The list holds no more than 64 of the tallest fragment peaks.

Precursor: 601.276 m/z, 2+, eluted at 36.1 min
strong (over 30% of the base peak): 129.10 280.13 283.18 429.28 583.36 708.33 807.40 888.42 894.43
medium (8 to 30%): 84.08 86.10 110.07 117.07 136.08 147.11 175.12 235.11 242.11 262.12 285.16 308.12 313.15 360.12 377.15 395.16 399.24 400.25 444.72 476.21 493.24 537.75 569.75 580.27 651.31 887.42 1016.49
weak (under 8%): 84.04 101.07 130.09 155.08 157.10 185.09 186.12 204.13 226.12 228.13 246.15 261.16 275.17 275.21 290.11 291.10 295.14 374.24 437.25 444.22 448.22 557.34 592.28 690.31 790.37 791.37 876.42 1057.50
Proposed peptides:
#1 [Carbamidomethyl]-SYSVGASGSSSR	80%
Identified fragments: 117.07 (a(1)) | 129.10 (internal-VG-CO) | 136.08 (imm. Y) | 157.10 (internal-VG) | 175.12 (y(1)) | 228.13 (internal-VGA) | 280.13 (a(2)) | 290.11 (b(2)-H2O) | 308.12 (b(2)) | 377.15 (b(3)-H2O) | 395.16 (b(3)) | 476.21 (b(4)-H2O) | 493.24 (y(5)) | 580.27 (y(6)) | 592.28 (precursor-H2O²⁺) | 651.31 (y(7)) | 690.31 (y(8)-H2O) | 708.33 (y(8)) | 790.37 (y(9)-NH3) | 807.40 (y(9)) | 876.42 (y(10)-H2O) | 894.43 (y(10)) | 1057.50 (y(11))

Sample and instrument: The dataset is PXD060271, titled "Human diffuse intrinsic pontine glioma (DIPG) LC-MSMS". Sample organism: Homo sapiens. Whole cell lysates pulled down with anti-Flag affinity gel; eluates run on SDS-PAGE, Coomassie-stained, all bands excised and in-gel digested; LC-MS/MS on Q Exactive HF; proteins searched against human UniProt at 1% FDR. The sample: material: cells; extract: anti-Flag immunoprecipitation. Protein digestion was performed with trypsin. How were the spectra acquired? On Q Exactive HF, using HCD.